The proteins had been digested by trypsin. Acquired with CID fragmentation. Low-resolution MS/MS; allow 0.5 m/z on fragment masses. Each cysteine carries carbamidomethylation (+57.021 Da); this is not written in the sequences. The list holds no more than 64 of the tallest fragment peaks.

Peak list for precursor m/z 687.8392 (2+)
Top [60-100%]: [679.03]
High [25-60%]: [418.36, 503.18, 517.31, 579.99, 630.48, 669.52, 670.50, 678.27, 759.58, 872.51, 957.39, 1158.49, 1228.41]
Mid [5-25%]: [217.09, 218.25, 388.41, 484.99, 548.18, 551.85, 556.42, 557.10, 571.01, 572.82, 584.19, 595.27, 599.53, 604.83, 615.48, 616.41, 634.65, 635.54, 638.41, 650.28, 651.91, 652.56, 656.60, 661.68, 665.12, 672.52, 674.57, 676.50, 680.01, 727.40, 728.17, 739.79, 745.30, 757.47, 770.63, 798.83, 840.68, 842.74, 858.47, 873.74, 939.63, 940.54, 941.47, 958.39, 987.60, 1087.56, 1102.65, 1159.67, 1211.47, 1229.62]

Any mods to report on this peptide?
None to report.

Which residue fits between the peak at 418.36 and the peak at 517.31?
Delta = 98.95; match: valine (V) (residue mass 99.07).

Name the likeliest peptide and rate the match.
* SEGNDLELVEAAK, probability 99%

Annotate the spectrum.
217.09 = b2; 418.36 = y4; 503.18 = b5; 517.31 = y5; 571.01 = y11-H2O 2+; 579.99 = y11 2+; 616.41 = b6; 630.48 = y6; 679.03 = prec-H2O 2+; 727.40 = b7-H2O; 728.17 = b7-NH3; 745.30 = b7; 759.58 = y7; 858.47 = b8; 872.51 = y8; 940.54 = b9-NH3; 941.47 = b9-NH3 isotope; 957.39 = b9; 958.39 = b9 isotope; 987.60 = y9; 1158.49 = y11; 1159.67 = y11 isotope; 1211.47 = b12-NH3; 1228.41 = b12